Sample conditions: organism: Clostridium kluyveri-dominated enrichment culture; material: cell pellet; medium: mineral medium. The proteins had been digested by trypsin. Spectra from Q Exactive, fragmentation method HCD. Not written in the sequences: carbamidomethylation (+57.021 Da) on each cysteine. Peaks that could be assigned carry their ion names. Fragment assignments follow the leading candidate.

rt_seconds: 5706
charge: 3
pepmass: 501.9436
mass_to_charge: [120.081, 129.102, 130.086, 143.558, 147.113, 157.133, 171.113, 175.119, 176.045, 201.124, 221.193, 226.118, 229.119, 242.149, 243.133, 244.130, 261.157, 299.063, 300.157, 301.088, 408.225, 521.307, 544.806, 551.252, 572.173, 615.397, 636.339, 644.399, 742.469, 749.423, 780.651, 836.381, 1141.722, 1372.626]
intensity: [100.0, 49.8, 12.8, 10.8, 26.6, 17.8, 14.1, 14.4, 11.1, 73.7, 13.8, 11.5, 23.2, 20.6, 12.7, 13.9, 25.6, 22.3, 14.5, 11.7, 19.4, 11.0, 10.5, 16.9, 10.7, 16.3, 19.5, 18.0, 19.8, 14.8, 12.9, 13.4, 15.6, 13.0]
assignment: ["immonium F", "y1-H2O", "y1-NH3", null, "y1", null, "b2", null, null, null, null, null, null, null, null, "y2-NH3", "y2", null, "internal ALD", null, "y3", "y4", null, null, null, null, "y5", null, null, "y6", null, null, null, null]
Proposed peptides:
1. IGTANQVALDLFNK	confident, 99%
Modified residues: none
Error: -0.2 ppm
Matched intensity: 45%
Order not shown by the fragments: I1-G2, T3-A8